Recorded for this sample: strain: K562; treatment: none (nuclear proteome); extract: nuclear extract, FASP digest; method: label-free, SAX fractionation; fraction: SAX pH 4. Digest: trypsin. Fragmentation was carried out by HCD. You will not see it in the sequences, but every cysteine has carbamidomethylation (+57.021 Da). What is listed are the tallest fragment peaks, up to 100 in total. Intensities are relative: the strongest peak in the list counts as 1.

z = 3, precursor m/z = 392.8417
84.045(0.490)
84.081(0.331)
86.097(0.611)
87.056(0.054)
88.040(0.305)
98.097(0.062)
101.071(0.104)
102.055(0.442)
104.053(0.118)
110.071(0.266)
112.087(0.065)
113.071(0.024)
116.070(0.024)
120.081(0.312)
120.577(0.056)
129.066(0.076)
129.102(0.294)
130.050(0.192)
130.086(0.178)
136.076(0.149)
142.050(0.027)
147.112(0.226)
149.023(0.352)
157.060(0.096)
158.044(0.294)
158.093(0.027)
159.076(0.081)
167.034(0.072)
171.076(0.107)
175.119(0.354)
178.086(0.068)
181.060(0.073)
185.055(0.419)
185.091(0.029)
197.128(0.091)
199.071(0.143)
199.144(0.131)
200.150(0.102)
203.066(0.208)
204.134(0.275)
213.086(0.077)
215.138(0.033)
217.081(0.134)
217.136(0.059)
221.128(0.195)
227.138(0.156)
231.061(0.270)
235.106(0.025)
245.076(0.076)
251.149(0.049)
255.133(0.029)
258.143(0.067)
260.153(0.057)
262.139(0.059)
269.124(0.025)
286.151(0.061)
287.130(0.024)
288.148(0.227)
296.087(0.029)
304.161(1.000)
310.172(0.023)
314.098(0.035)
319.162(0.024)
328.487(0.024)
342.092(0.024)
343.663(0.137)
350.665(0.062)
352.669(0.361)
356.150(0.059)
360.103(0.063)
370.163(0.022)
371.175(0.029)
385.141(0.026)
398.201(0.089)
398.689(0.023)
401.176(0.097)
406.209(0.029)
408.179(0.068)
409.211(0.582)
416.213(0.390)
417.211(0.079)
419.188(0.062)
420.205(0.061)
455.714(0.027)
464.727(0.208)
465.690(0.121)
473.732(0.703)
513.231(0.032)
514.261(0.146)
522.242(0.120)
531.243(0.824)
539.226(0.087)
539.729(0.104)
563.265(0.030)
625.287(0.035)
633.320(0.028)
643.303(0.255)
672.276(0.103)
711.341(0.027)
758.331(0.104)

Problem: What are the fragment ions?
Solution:
m/z 304.161: y2+
m/z 531.243: y8++
m/z 473.732: y7++
m/z 86.097: immonium L/I
m/z 409.211: y6++
m/z 84.045: immonium E-H2O
m/z 102.055: immonium E
m/z 352.669: y5++
m/z 175.119: y1+
m/z 88.040: a1+
m/z 231.061: b2+
m/z 288.148: y4++
m/z 464.727: y7-H2O++
m/z 203.066: a2+
m/z 514.261: LERD internal
m/z 343.663: y5-H2O++
m/z 217.081: DE-CO internal
m/z 522.242: y8-H2O++
m/z 758.331: b6+
m/z 401.176: y3-H2O+
m/z 245.076: DE internal
m/z 112.087: immonium R-NH3
m/z 360.103: b3+
m/z 419.188: y3+
m/z 286.151: y2-H2O+
m/z 158.093: y1-NH3+
m/z 342.092: b3-H2O+

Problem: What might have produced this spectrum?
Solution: N[Deamidated]DELERDER [confident]